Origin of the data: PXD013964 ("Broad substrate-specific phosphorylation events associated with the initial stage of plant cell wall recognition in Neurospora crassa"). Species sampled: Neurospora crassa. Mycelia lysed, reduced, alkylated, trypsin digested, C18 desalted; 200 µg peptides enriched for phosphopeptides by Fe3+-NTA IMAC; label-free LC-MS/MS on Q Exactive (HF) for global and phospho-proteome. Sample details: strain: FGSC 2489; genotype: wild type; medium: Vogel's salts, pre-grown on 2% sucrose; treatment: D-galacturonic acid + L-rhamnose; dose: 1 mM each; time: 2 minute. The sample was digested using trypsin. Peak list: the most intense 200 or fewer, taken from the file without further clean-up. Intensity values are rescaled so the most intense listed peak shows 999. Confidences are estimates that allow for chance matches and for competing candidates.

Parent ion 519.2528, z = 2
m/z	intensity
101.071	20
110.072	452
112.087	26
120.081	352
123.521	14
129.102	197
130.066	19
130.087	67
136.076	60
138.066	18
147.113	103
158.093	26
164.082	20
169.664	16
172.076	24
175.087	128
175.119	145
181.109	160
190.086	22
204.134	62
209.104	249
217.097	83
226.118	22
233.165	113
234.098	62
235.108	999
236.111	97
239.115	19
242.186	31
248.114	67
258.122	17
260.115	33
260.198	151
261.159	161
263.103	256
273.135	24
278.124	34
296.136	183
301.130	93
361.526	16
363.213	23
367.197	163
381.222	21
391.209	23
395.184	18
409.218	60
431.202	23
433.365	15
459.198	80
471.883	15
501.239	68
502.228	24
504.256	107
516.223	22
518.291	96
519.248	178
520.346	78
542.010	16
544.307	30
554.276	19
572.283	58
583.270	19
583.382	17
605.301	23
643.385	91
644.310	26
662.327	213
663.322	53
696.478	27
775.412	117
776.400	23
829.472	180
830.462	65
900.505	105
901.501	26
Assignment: DFLGTHYGK
Confidence: 0.90
Mods: none; Theoretical neutral mass: 1036.4978 Da; Precursor mass error: -6.5 ppm; Intensity explained: 60%; Protein match: Mitochondrial carrier protein (NCU03561, Q1K4V9); Location: 102-110; Measured neutral mass: 1036.491 Da
Peak annotations: 147.113 (y1), 204.134 (y2), 367.197 (y3), 504.256 (y4), 605.301 (y5), 662.327 (y6), 775.412 (y7), 263.103 (b2), 129.102 (y1-H2O), 130.087 (y1-NH3), 644.310 (y6-H2O), 235.108 (a2), 233.165 (int(FL-CO)), 239.115 (int(TH)), 261.159 (int(FL)), 273.135 (int(HY-CO)), 278.124 (int(GTH-H2O)), 296.136 (int(GTH)), 301.130 (int(HY)), 409.218 (int(LGTH)), 459.198 (int(GTHY)), 110.072 (Imm-H), 120.081 (Imm-F), 136.076 (Imm-Y), 236.111 (a2 13C)